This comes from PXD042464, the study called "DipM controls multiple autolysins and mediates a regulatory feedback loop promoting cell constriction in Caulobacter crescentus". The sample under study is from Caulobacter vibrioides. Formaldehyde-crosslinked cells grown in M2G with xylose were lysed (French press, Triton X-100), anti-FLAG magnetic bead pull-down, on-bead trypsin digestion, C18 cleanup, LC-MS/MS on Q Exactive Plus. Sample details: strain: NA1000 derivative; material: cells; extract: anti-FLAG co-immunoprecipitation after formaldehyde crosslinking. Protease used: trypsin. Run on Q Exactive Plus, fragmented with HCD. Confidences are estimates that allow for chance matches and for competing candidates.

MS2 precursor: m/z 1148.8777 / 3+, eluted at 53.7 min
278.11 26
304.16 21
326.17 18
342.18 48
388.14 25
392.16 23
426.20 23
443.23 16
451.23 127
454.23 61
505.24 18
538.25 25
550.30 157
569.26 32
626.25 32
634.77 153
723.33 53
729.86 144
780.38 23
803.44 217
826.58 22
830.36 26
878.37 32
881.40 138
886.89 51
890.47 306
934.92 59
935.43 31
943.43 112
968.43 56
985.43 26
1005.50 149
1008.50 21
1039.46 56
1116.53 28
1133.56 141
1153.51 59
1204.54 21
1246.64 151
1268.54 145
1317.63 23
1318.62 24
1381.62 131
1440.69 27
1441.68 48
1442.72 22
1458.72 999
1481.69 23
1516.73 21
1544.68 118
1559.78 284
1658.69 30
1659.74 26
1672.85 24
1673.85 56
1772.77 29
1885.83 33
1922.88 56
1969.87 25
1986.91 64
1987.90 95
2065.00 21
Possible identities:
#1 M[Oxidation]AYRANSASANDLYNNLTPDLQDSPGVVFER (confidence 99%)
Mods: oxidation on M1; Theoretical neutral mass: 3443.6052 Da; Mass error: +1.8 ppm; Species: Caulobacter vibrioides
Marked peaks: 304.16 [y(2)], 326.17 [int PDL], 342.18 [int NNL], 388.14 [int SAND], 392.16 [int YNN], 443.23 [int NNLT], 451.23 [y(3)], 454.23 [int PDLQ], 538.25 [b(4)], 550.30 [y(4)], 569.26 [int PDLQD], 626.25 [b(12)-NH3++], 634.77 [b(12)++], 723.33 [b(6)], 729.86 [y(13)++], 780.38 [y(14)++], 803.44 [y(7)], 878.37 [b(16)-NH3++], 881.40 [b(8)], 886.89 [b(16)++], 890.47 [y(8)], 934.92 [b(17)-NH3++], 943.43 [b(17)++], 968.43 [b(9)], 985.43 [b(18)-NH3++], 1005.50 [y(9)], 1039.46 [b(10)], 1116.53 [y(10)-NH3], 1133.56 [y(10)], 1153.51 [b(11)], 1204.54 [b(12)-CH4SO], 1246.64 [y(11)], 1268.54 [b(12)], 1317.63 [b(13)-CH4SO], 1318.62 [b(13)-CH4SO isotope], 1381.62 [b(13)], 1441.68 [y(13)-NH3], 1458.72 [y(13)], 1544.68 [b(14)], 1559.78 [y(14)], 1672.85 [y(15)], 1772.77 [b(16)], 1885.83 [b(17)], 1969.87 [b(18)-NH3], 1986.91 [b(18)]